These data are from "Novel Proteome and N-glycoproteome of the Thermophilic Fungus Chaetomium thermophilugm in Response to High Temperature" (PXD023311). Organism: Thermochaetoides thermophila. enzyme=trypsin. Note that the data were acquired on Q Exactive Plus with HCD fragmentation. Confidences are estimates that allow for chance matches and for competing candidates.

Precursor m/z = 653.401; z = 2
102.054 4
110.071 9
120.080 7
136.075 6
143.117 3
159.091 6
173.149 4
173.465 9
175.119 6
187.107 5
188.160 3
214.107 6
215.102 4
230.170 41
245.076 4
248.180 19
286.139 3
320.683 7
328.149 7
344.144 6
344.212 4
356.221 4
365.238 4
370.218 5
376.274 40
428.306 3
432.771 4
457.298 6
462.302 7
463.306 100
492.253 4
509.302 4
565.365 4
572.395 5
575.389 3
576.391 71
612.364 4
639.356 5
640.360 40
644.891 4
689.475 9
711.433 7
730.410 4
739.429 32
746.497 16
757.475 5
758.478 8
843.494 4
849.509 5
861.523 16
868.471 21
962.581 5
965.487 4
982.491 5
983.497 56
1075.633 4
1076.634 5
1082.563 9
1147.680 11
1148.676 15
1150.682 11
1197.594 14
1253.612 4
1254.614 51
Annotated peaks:
m/z 230.170: tag ion
m/z 344.212: b1+
m/z 376.274: y1+
m/z 457.298: b2+
m/z 463.306: y2+
m/z 576.391: y3+
m/z 644.891: prec-NH3++
m/z 689.475: y4+
m/z 730.410: b4+
m/z 843.494: b5+
m/z 849.509: y5+
m/z 962.581: y6+
Candidate: [TMT6plex]-NLC[Carbamidomethyl]LLSK[TMT6plex]
Probability correct: 99%
Mods: a TMT 6/10/11-plex tag on the N-terminus, carbamidomethylation on C3 and a TMT 6/10/11-plex tag on K7
Molecular formula: C52[13C]8H106N12[15N]2O15S
Theoretical neutral mass: 1304.7892 Da
Share of listed intensity explained: 36%
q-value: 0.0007
Protein's organism: Chaetomium thermophilum
Measured neutral mass: 1304.787 Da
Order not shown by the fragments: none